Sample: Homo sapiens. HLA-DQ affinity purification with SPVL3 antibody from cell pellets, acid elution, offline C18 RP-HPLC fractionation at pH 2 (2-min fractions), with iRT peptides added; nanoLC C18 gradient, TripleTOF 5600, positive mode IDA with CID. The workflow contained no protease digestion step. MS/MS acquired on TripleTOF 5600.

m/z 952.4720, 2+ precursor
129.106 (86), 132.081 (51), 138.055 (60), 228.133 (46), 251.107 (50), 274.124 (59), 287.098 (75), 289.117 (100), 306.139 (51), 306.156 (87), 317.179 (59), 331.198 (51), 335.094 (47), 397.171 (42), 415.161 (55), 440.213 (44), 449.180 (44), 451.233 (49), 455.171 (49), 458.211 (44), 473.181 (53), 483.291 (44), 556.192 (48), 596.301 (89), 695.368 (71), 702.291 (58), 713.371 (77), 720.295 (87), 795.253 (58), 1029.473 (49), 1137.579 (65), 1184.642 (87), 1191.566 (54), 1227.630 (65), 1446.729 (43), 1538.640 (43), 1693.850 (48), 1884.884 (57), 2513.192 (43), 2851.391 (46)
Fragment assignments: {"y2 +WT": 306.139, "y6": 720.295, "y11": 1191.566, "y14 +GVV": 1446.729, "b7": 713.371, "b9(2+) +ST": 451.233, "b12 +GLI": 1184.642, "y6-H2O": 702.291, "b4-H2O": 440.213, "b6-H2O": 596.301, "b7-H2O": 695.368, "internal AGV": 228.133, "internal NGD": 287.098}
Candidates:
1. EEKAGVVSTGLIQNGDWT - probable
Theoretical neutral mass: 1902.9323 Da
Error: -1.5 ppm
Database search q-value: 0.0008
Measured neutral mass: 1902.929 Da